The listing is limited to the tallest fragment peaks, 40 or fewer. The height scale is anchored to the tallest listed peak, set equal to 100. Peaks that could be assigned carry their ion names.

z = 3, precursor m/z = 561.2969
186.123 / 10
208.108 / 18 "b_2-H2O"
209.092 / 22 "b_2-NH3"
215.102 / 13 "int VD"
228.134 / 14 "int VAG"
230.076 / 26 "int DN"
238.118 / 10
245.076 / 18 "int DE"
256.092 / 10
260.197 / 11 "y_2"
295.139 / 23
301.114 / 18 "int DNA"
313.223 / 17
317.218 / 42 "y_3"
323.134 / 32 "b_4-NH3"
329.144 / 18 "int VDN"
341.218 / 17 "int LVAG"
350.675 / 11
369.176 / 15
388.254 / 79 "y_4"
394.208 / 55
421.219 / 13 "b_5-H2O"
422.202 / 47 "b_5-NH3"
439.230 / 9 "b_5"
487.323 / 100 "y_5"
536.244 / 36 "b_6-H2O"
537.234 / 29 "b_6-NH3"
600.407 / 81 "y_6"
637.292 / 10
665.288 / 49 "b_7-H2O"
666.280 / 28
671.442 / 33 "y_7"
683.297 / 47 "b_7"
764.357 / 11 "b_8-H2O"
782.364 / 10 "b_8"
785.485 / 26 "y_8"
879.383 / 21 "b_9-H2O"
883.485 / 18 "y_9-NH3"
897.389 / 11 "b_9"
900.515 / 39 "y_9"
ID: QPGGVDEVDNALVAGIK, probability 0.99
Modifications: none
Formula: C72H120N20O26
Theoretical neutral mass: 1680.8683 Da
Bond coverage: 10 of 16
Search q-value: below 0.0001
Neutral mass: 1680.869 Da
Order not shown by the fragments: Q1-V5, D6-E7, I16-K17

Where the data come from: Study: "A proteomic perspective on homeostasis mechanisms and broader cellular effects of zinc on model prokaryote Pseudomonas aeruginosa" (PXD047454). The origin of the sample is Pseudomonas aeruginosa PAO1. Experimental condition: material: cells; medium: M9 minimal medium; time: 16 h (mid-log phase). Cleavage enzyme: trypsin. The mass spectrometer was Q Exactive.